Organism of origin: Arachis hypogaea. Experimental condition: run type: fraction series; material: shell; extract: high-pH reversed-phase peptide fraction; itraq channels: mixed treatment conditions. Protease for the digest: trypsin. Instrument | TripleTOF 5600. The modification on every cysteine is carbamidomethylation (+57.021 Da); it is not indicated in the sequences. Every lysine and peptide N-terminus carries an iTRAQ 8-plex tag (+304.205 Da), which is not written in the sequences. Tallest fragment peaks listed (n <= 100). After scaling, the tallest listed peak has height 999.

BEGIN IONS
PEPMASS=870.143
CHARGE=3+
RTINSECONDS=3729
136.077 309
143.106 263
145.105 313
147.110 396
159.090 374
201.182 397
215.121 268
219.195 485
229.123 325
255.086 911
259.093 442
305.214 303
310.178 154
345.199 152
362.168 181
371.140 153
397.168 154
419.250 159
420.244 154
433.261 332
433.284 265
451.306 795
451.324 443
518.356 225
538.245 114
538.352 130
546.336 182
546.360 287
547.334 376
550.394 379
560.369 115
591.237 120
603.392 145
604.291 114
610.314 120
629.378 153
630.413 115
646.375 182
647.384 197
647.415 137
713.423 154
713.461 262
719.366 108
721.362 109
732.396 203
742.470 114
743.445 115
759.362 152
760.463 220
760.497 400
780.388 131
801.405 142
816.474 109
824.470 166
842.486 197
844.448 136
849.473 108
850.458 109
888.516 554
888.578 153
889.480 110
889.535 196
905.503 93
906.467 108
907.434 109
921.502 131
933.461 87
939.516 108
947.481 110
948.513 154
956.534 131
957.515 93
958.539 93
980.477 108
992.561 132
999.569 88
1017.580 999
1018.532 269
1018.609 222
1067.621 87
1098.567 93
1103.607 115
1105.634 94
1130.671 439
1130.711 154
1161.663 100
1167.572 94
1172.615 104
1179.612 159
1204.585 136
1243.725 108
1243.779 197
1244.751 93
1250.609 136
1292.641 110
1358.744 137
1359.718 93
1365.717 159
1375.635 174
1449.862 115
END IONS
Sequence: QLTLQELIDFFNEYVK, probability 99%
Modifications: only the fixed ones
Elemental formula: C108[13C]14H190N26[15N]2O34
Theoretical neutral mass: 2607.4410 Da
Share of listed intensity explained: 28%
Backbone bonds with an ion: 13 of 15
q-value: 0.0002
Neutral mass: 2607.407 Da
Ion assignments: 136.077 immonium Y | 305.214 intact tag | 433.284 b1 | 451.324 y1 | 518.356 a2 | 546.360 b2 | 550.394 y2 | 647.415 b3 | 713.461 y3 | 742.470 b4-H2O | 760.497 b4 | 824.470 y4-H2O | 842.486 y4 | 939.516 y5-NH3 | 956.534 y5 | 999.569 b6-H2O | 1017.580 b6 | 1103.607 y6 | 1130.671 b7 | 1243.779 b8 | 1365.717 y8